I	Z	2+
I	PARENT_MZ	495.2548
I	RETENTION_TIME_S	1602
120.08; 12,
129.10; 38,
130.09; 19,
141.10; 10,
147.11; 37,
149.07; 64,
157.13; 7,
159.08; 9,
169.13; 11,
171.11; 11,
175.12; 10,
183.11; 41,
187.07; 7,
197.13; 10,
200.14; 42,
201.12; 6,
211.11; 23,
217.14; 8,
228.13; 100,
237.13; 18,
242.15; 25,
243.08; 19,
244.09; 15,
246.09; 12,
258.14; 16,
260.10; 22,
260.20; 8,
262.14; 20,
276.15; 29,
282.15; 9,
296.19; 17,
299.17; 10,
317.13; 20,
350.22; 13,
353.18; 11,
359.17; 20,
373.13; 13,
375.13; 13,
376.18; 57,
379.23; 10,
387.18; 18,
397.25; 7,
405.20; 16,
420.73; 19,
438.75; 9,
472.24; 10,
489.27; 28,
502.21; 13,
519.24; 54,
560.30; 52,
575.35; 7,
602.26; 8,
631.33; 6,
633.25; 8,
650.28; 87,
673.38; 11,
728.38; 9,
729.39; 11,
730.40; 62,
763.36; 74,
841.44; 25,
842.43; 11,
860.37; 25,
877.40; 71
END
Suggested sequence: MQGIAINDK
Probability correct: 99%
Competing matches: none close
Chemical formula: C41H72N12O14S | Theoretical neutral mass: 988.5012 Da | Mass error: -6.2 ppm | Explained intensity: 33% | Bonds covered: 7 of 8 | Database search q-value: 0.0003 | Precursor neutral mass: 988.495 Da | Order taken from the database: M1-Q2
Annotated peaks: 730.40 y_7, 376.18 y_3, 560.30 y_5, 129.10 y_1-H2O, 147.11 y_1, 489.27 y_4, 841.44 y_8-NH3, 242.15 int(GIA), 260.10 b_2, 317.13 b_3, 262.14 y_2, 420.73 y_8-H2O²⁺, 130.09 y_1-NH3, 243.08 b_2-NH3, 673.38 y_6, 299.17 int(QGI), 472.24 y_4-NH3, 728.38 b_7

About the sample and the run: The proteins had been digested by trypsin. These are HCD spectra acquired on Orbitrap Exploris 480.